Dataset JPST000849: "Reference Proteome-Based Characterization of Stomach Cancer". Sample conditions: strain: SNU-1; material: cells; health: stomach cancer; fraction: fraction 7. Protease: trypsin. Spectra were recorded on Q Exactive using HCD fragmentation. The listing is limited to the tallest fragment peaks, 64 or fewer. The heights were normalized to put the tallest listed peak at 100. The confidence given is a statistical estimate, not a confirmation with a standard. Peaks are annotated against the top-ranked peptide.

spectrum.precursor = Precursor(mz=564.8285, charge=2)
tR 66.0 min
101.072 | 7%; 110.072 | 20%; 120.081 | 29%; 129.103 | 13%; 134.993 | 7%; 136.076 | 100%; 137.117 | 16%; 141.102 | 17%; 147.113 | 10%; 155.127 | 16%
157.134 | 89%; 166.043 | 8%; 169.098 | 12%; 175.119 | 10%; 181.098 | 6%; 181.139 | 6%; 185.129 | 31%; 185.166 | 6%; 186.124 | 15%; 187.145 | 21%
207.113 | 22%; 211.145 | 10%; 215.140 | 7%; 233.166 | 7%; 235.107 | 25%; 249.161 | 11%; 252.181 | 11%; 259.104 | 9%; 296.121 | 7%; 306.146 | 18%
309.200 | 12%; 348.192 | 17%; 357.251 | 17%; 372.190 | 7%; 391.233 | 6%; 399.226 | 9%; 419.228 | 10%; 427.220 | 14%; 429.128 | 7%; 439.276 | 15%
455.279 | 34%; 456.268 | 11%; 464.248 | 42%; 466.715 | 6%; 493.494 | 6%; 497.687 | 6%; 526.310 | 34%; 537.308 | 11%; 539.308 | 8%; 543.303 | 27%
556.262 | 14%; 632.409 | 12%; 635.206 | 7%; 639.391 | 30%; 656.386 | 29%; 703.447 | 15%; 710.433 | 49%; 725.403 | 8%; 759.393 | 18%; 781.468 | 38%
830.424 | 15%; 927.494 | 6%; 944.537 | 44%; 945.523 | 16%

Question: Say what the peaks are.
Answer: y1 at 155.13, y4 at 439.28, y5 at 526.31, y6 at 639.39, y7 at 710.43, y8 at 781.47, y8^2 at 391.23, y9 at 944.54, b2 at 185.13, b3 at 348.19, b4 at 419.23, y1-H2O at 137.12, y9-NH3 at 927.49, a2 at 157.13, internal YA-CO at 207.11, internal YA at 235.11, internal SGN at 259.10, internal YAA at 306.15, internal LSGN at 372.19, imm Y at 136.08

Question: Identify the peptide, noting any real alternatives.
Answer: AIYAALSGNLK[Label:13C(6)15N(2)] [confident, 99%]

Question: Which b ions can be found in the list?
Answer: b2, b3 and b4.

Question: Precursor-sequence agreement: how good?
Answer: Compared with the calculated m/z (564.8288), the error amounts to -0.5 ppm.

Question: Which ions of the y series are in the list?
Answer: y1, y4, y5, y6, y7, y8 and y9.